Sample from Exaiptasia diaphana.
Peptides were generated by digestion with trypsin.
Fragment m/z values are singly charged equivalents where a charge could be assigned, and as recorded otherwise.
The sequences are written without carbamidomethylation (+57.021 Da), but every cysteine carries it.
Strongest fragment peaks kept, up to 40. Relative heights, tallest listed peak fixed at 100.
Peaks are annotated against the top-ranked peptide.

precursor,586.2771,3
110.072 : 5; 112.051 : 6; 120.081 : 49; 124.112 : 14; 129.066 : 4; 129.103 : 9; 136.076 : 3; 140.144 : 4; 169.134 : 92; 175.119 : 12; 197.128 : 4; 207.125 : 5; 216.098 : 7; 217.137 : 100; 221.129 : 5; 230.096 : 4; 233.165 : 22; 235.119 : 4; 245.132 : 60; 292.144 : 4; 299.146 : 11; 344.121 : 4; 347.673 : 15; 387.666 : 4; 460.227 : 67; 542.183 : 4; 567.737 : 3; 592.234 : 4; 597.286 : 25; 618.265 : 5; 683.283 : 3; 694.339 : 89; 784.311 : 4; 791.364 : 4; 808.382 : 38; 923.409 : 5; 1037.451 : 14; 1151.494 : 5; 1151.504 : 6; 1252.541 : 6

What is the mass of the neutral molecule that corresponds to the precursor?
M = (m/z − 1.00728) × 3 = 1755.809 Da.

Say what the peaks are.
- 175.12: y1 +R
- 460.23: y4 +GNN
- 597.29: y5 +H
- 299.15: y5(2+)
- 694.34: y6 +P
- 347.67: y6(2+)
- 808.38: y7 +N
- 923.41: y8 +D
- 1037.45: y9 +N
- 1151.49: y10 +N
- 1252.54: y11 +T
- 245.13: b2 +IM
- 567.74: y10-NH3(2+)
- 618.27: y11-NH3(2+)
- 217.14: a2
- 207.13: int(PH-CO)
- 216.10: int(TN)
- 235.12: int(PH)
- 344.12: int(NND)
- 110.07: imm H
- 120.08: imm F

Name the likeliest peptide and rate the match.
  IMLFTNNDNPHGNNR	secure, 99%

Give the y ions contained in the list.
y1, y4, y5, y6, y7, y8, y9, y10 and y11.